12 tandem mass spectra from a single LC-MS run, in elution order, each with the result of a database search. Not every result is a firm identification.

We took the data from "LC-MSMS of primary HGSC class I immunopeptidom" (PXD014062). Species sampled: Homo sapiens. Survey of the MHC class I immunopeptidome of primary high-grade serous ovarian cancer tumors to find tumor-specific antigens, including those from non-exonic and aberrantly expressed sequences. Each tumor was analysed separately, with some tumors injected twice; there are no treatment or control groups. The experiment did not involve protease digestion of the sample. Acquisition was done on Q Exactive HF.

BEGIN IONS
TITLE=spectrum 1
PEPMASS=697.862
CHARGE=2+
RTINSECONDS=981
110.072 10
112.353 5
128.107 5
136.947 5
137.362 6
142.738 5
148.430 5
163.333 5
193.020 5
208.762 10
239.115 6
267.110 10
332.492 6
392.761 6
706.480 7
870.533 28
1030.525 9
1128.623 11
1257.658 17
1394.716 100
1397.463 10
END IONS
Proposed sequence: HEEEPVKKRGW (90%)
Mods: none
Molecular formula: C62H95N19O18
Theoretical neutral mass: 1393.7102 Da
Explained intensity: 67%
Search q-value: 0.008
Organism: Homo sapiens
Precursor neutral mass: 1393.709 Da
Explained peaks:
* 1394.716 = precursor
* 870.533 = y7
* 1257.658 = y10
* 1128.623 = y9
* 110.072 = immonium H
* 267.110 = b2
* 239.115 = a2

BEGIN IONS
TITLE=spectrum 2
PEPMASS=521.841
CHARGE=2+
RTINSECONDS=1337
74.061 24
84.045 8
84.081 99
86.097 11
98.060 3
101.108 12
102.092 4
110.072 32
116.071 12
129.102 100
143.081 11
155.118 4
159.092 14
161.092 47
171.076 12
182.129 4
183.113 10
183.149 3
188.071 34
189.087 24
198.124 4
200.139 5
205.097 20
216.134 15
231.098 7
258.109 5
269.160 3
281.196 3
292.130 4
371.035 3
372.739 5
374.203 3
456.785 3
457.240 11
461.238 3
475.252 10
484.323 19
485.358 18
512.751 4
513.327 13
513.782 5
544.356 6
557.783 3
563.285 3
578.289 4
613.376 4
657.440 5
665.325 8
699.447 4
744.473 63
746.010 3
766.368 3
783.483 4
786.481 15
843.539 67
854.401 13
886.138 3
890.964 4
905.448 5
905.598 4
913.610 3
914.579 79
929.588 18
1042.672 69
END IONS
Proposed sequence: KAVSLQRKL (99%)
Mods: none
Molecular formula: C46H87N15O12
Theoretical neutral mass: 1041.6659 Da
Explained intensity: 45%
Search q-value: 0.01
Organism: Homo sapiens
Precursor neutral mass: 1041.667 Da
Explained peaks:
* 84.081 = immonium K-NH3
* 914.579 = y8
* 1042.672 = precursor
* 843.539 = y7
* 744.473 = y6
* 513.327 = precursor-NH3++
* 101.108 = a1
* 86.097 = immonium L/I
* 183.113 = b2-NH3
* 84.045 = immonium Q-NH3
* 544.356 = y4
* 657.440 = y5
* 372.739 = y6++
* 200.139 = b2
* 783.483 = b7
* 182.129 = b2-H2O
* 281.196 = b3-H2O

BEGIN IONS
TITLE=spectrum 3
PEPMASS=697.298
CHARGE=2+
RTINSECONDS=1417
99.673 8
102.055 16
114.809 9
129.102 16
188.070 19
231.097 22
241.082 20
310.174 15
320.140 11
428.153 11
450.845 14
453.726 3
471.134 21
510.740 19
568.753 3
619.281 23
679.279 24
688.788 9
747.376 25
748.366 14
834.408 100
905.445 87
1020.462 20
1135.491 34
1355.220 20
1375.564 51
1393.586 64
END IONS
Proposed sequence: EEDDASKEREW (99%)
Mods: none
Molecular formula: C57H84N16O25
Theoretical neutral mass: 1392.5794 Da
Explained intensity: 68%
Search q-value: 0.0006
Organism: Homo sapiens
Precursor neutral mass: 1392.581 Da
Explained peaks:
* 834.408 = y6
* 905.445 = y7
* 1393.586 = precursor
* 1135.491 = y9
* 747.376 = y5
* 619.281 = y4
* 231.097 = a2
* 471.134 = b4-H2O
* 1020.462 = y8
* 241.082 = b2-H2O
* 510.740 = y8++
* 102.055 = a1
* 688.788 = precursor-NH3++

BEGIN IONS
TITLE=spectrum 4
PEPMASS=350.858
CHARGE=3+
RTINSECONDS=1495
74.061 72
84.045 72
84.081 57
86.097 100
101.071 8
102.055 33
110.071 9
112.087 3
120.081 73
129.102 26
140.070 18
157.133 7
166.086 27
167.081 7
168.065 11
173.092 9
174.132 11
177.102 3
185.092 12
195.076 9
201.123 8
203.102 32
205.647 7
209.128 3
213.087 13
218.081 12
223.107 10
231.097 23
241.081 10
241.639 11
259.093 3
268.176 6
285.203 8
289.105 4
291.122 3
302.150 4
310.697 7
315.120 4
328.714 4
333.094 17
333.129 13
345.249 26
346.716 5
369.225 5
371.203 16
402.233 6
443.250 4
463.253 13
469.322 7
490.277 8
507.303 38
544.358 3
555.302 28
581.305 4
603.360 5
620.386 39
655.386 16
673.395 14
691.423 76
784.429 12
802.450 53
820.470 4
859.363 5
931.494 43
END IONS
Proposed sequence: TEEAIRKGF (99%)
Mods: none
Molecular formula: C46H75N13O15
Theoretical neutral mass: 1049.5506 Da
Explained intensity: 68%
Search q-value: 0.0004
Organism: Homo sapiens
Precursor neutral mass: 1049.552 Da
Explained peaks:
* 86.097 = immonium L/I
* 691.423 = y6
* 120.081 = immonium F
* 84.045 = immonium E-H2O
* 74.061 = a1
* 84.081 = immonium K-NH3
* 802.450 = y7-H2O
* 931.494 = y8-H2O
* 620.386 = y5
* 507.303 = y4
* 102.055 = immonium E
* 203.102 = a2
* 166.086 = y1
* 231.097 = b2
* 213.087 = b2-H2O
* 223.107 = y2
* 241.081 = int. EE-H2O
* 490.277 = y4-NH3
* 285.203 = int. RK
* 310.697 = y5++
* 469.322 = int. AIRK
* 603.360 = y5-NH3
* 820.470 = y7
* 259.093 = int. EE
* 112.087 = immonium R-NH3

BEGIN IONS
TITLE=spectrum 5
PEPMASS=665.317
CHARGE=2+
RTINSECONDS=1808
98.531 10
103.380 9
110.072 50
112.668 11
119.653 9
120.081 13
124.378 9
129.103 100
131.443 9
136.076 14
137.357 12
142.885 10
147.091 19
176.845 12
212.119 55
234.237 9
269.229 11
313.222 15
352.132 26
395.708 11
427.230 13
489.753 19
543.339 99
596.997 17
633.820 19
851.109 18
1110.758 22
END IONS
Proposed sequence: KAIEEGVNHM(ox)W (60%) or something unlisted (40%)
Precursor neutral mass: 1328.619 Da
Explained peaks:
* 110.072 = immonium H
* 352.132 = y2
* 489.753 = b9++
* 313.222 = b3

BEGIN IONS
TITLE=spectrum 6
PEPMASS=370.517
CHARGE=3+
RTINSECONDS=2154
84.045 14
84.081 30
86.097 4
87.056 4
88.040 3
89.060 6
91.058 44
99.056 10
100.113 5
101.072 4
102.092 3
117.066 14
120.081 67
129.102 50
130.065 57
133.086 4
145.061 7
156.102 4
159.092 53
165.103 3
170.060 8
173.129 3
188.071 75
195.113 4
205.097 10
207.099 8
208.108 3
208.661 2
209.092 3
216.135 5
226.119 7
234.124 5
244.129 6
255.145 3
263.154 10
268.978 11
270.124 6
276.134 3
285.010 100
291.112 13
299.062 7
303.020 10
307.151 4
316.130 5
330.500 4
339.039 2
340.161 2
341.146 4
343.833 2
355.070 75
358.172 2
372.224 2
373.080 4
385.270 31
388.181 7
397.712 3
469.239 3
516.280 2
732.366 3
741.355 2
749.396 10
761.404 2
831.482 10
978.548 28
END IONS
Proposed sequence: GSKDKNFQW (98%)
Mods: none
Molecular formula: C50H72N14O15
Theoretical neutral mass: 1108.5302 Da
Explained intensity: 25%
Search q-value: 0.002
Organism: Homo sapiens
Precursor neutral mass: 1108.529 Da
Explained peaks:
* 120.081 = immonium F
* 159.092 = immonium W
* 84.081 = immonium K-NH3
* 84.045 = immonium Q-NH3
* 117.066 = a2
* 205.097 = y1
* 145.061 = b2
* 388.181 = b4
* 316.130 = y2-NH3
* 307.151 = b6-NH3++
* 101.072 = immonium Q
* 87.056 = immonium N
* 255.145 = b3-H2O
* 88.040 = immonium D
* 516.280 = b5

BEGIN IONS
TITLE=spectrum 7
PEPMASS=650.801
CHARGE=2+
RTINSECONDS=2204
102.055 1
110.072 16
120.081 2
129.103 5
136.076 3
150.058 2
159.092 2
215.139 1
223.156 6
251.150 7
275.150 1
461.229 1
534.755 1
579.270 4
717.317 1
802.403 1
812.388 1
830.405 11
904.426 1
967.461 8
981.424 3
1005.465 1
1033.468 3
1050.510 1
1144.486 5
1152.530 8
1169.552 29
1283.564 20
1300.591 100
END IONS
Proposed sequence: RYMQWRETM (90%)
Mods: none
Molecular formula: C56H85N17O15S2
Theoretical neutral mass: 1299.5852 Da
Explained intensity: 51%
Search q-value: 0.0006
Organism: Homo sapiens
Precursor neutral mass: 1299.587 Da
Explained peaks:
* 1300.591 = precursor
* 1144.486 = y8
* 579.270 = b4
* 981.424 = y7
* 1033.468 = b7-NH3
* 136.076 = immonium Y
* 150.058 = y1
* 159.092 = immonium W
* 904.426 = b6-NH3
* 461.229 = b6++
* 102.055 = immonium E

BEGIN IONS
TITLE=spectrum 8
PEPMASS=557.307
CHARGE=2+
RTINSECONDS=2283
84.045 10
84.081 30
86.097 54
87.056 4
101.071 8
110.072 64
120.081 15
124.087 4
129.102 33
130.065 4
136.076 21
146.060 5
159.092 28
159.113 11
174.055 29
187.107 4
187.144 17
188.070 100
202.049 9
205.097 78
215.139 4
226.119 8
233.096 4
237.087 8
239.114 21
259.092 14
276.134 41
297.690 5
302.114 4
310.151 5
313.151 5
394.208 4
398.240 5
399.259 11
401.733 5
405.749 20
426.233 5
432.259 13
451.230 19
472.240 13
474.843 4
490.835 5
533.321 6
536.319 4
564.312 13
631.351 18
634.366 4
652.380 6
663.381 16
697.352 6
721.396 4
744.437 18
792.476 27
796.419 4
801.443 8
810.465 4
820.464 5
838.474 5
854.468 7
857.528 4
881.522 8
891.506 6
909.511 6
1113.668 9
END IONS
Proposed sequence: HTAKITSVAW (99%)
Mods: none
Molecular formula: C51H80N14O14
Theoretical neutral mass: 1112.5978 Da
Explained intensity: 39%
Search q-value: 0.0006
Organism: Homo sapiens
Precursor neutral mass: 1112.599 Da
Explained peaks:
* 205.097 = y1
* 110.072 = immonium H
* 86.097 = immonium L/I
* 276.134 = y2
* 84.081 = immonium K-NH3
* 159.092 = immonium W
* 239.114 = b2
* 881.522 = a9
* 909.511 = b9
* 891.506 = b9-H2O
* 533.321 = b5-H2O
* 652.380 = b6
* 838.474 = b8
* 310.151 = b3
* 820.464 = b8-H2O
* 721.396 = b7-H2O
* 634.366 = b6-H2O

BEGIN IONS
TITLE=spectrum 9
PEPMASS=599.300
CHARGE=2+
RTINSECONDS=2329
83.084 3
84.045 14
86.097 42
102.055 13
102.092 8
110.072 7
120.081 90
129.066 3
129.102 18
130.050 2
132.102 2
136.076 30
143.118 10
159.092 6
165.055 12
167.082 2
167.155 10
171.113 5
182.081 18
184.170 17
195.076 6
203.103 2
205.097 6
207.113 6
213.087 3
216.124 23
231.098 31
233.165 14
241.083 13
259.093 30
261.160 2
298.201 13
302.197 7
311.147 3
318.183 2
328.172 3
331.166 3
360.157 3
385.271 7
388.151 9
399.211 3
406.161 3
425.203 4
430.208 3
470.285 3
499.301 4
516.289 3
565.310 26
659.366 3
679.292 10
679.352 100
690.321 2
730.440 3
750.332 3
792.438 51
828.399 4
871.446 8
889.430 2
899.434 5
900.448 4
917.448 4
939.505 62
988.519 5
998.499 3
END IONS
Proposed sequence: EEFLNGRAVY (99%)
Mods: none
Molecular formula: C54H80N14O17
Theoretical neutral mass: 1196.5826 Da
Explained intensity: 72%
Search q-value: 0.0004
Organism: Homo sapiens
Precursor neutral mass: 1196.585 Da
Explained peaks:
* 679.352 = y6
* 120.081 = immonium F
* 939.505 = y8
* 792.438 = y7
* 86.097 = immonium L/I
* 231.098 = a2
* 136.076 = immonium Y
* 259.093 = b2
* 565.310 = y5
* 182.081 = y1
* 84.045 = immonium E-H2O
* 233.165 = int. FL-CO
* 241.083 = b2-H2O
* 102.055 = a1
* 143.118 = int. AV-CO
* 388.151 = b3-H2O
* 171.113 = int. AV
* 899.434 = b8-H2O
* 917.448 = b8
* 828.399 = b7-H2O
* 328.172 = int. NGR
* 406.161 = b3
* 399.211 = int. NGRA
* 998.499 = b9-H2O
* 261.160 = int. FL

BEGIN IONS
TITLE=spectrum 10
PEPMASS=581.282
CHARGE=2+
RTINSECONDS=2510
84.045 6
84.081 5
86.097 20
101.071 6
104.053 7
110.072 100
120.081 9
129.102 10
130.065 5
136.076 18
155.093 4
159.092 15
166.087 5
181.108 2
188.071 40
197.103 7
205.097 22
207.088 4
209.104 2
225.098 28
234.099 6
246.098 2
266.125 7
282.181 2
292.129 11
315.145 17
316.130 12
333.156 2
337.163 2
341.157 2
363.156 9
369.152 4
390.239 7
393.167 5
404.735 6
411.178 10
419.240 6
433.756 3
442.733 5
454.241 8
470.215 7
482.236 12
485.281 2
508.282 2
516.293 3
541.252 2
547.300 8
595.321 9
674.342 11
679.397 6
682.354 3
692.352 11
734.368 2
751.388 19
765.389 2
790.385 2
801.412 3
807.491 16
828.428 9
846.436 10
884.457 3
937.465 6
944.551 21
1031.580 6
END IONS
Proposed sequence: HSWPIAHQW (99%)
Mods: none
Molecular formula: C56H72N16O12
Theoretical neutral mass: 1160.5516 Da
Explained intensity: 56%
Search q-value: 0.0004
Organism: Homo sapiens
Precursor neutral mass: 1160.549 Da
Explained peaks:
* 110.072 = immonium H
* 225.098 = b2
* 205.097 = y1
* 86.097 = immonium L/I
* 751.388 = y6
* 315.145 = y2-H2O
* 159.092 = immonium W
* 316.130 = y2-NH3
* 692.352 = b6
* 674.342 = b6-H2O
* 411.178 = b3
* 547.300 = int. PIAHQ
* 266.125 = int. HQ
* 197.103 = a2
* 470.215 = y3
* 101.071 = immonium Q
* 419.240 = int. PIAH
* 84.045 = immonium Q-NH3
* 937.465 = y7
* 393.167 = b3-H2O
* 207.088 = b2-H2O
* 333.156 = y2
* 209.104 = int. AH
* 181.108 = int. AH-CO
* 734.368 = y6-NH3
* 282.181 = int. PIA
* 337.163 = int. AHQ
* 541.252 = y4

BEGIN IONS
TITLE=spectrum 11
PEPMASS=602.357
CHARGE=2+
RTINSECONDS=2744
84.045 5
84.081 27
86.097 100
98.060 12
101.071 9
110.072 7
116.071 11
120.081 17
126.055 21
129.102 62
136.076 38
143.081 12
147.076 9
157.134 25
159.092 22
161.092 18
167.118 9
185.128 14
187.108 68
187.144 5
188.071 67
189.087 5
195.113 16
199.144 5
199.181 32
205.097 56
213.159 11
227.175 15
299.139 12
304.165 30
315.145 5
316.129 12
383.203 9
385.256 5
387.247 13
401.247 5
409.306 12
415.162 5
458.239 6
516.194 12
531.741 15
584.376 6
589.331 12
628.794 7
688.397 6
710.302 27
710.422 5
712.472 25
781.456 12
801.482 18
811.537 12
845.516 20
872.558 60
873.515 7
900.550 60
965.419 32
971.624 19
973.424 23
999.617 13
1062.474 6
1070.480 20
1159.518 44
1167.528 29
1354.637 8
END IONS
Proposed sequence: STKSGKVLVVW (99%)
Mods: none
Molecular formula: C56H94N14O15
Theoretical neutral mass: 1202.7023 Da
Explained intensity: 34%
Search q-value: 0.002
Organism: Homo sapiens
Precursor neutral mass: 1202.699 Da
Explained peaks:
* 86.097 = immonium L/I
* 900.550 = b9
* 872.558 = a9
* 205.097 = y1
* 304.165 = y2
* 84.081 = immonium K-NH3
* 159.092 = immonium W
* 971.624 = a10
* 161.092 = a2
* 801.482 = b8
* 999.617 = b10
* 589.331 = b6
* 688.397 = b7
* 189.087 = b2
* 401.247 = b8++

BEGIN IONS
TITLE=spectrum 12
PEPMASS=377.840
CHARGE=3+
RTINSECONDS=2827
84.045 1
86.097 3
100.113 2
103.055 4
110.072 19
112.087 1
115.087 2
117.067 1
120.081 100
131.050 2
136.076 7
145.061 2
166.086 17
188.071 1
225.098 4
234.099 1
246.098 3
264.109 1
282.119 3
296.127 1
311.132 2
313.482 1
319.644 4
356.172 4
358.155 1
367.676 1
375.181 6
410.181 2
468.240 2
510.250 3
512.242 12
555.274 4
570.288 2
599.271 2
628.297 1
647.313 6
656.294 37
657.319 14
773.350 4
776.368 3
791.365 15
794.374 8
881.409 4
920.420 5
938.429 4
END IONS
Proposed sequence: GSHSMRYFF (99%)
Mods: none
Molecular formula: C52H70N14O13S
Theoretical neutral mass: 1130.4967 Da
Explained intensity: 67%
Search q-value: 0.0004
Organism: Homo sapiens
Precursor neutral mass: 1130.498 Da
Explained peaks:
* 120.081 = immonium F
* 656.294 = b6
* 110.072 = immonium H
* 166.086 = y1
* 512.242 = int. HSMR
* 136.076 = immonium Y
* 375.181 = int. SMR
* 225.098 = int. SH
* 319.644 = b6-H2O++
* 282.119 = b3
* 410.181 = b7++
* 145.061 = b2
* 112.087 = immonium R-NH3
* 628.297 = a6
* 117.067 = a2
* 264.109 = b3-H2O